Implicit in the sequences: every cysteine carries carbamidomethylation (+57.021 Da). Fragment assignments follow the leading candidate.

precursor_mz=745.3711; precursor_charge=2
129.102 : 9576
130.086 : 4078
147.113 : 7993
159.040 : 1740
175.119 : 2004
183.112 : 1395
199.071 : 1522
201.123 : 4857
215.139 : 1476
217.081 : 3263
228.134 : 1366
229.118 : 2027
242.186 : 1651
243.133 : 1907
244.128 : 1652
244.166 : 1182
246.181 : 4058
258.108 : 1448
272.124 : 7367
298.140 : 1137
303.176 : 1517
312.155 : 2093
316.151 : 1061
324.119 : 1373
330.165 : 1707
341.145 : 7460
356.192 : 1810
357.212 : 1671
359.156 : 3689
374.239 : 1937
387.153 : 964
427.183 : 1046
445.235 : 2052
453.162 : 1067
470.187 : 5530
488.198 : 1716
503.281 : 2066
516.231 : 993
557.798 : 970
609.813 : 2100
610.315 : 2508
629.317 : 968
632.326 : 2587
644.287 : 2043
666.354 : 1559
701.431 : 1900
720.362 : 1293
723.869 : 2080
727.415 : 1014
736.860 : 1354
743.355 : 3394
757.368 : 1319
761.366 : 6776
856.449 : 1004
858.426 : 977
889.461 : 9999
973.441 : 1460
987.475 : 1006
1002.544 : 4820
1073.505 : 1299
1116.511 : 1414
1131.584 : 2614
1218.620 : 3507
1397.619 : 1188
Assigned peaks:
147.11 y1
246.18 y2
374.24 y3
503.28 y4
632.33 y5
761.37 y6
889.46 y7
445.24 y7++
1002.54 y8
1131.58 y9
1218.62 y10
609.81 y10++
666.35 y11++
159.04 b1
272.12 b2
359.16 b3
488.20 b4
858.43 b7
1116.51 b9
129.10 y1-H2O
130.09 y1-NH3
357.21 y3-NH3
743.36 y6-H2O
341.15 b3-H2O
470.19 b4-H2O
244.13 a2
736.86 p-NH3++
183.11 internal-LS-H2O
199.07 internal-SE-H2O
201.12 internal-LS
215.14 internal-EI-CO
217.08 internal-SE
228.13 internal-QV
242.19 internal-IK
243.13 internal-EI
258.11 internal-EQ
312.16 internal-LSE-H2O
330.17 internal-LSE
387.15 internal-EEQ
516.23 internal-KEEE
610.32 y10++ isotope
Putative IDs:
- [+43.0058]-DLSEIKEEEQVK, 99%
Mods: carbamylation on the N-terminus
Chemical formula: C62H104N16O26
Calculated monoisotopic mass: 1488.7308 Da
Bond coverage: 11 of 11
Protein match: Leucine-rich repeat flightless-interacting protein 1 (LRRFIP1, Q32MZ4)

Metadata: Species of origin: Homo sapiens. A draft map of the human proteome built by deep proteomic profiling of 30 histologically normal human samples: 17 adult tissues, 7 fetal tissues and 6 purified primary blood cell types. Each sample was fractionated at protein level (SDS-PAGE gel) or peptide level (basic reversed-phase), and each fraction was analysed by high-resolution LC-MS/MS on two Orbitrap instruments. Conditions of this sample: clinical group: histologically normal; time: adult; material: monocytes; extract: basic reversed-phase peptide fractionation; method: basic reversed-phase fractionation, LTQ Orbitrap Elite; fraction: 06. Dissociation method: HCD.